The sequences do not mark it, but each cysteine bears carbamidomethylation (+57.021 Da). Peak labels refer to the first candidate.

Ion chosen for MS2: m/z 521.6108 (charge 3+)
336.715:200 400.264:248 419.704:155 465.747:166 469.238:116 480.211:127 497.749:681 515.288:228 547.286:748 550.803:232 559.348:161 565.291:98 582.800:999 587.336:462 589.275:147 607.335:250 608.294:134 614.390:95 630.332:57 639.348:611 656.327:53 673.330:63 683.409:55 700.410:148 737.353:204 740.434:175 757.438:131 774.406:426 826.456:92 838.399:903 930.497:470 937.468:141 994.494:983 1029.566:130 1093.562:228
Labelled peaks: 419.70 y7²⁺, 465.75 y9-CH4SO²⁺, 469.24 y8²⁺, 480.21 y4, 497.75 y9²⁺, 547.29 y10²⁺, 550.80 y11-CH4SO²⁺, 582.80 y11²⁺, 630.33 y12-H2O²⁺, 639.35 y12²⁺, 673.33 b13²⁺, 737.35 y6, 774.41 y7-CH4SO, 826.46 b9, 838.40 y7, 930.50 y9-CH4SO, 937.47 y8, 994.49 y9, 1029.57 y10-CH4SO, 1093.56 y10
What it could be:
#1 GDILAVGVTEKDM[+15.9949]AK [confident, 99%]
Mods: oxidation on M13
Molecular formula: C66H115N17O24S
Calculated monoisotopic mass: 1561.8022 Da
Precursor mass error: +5.4 ppm
Matched intensity: 74%
Precursor neutral mass: 1561.811 Da
Order not fixed by the main ion series: G1-I3, E10-K11, D12-M13, A14-K15

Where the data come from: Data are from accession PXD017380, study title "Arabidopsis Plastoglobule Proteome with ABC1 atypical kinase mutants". Material from Arabidopsis thaliana was analysed. Proteins were digested with trypsin. The data come from Q Exactive.